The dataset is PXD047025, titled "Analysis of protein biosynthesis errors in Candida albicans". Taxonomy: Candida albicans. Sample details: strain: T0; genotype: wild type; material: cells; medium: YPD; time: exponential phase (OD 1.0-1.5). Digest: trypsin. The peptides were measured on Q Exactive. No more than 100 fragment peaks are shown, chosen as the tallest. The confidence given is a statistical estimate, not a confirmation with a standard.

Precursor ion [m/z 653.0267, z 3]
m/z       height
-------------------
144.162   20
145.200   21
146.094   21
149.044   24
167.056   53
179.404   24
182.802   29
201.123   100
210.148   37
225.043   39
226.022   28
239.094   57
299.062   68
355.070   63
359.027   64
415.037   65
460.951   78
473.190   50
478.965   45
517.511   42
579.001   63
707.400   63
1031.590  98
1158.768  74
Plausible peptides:
1. DIDEVLQIPQVFINVSK, 60%
2. other, 40%
Observed mass: 1956.058 Da
Annotation:
* 201.123 = a2
* 473.190 = b4
* 707.400 = y6
* 1031.590 = y9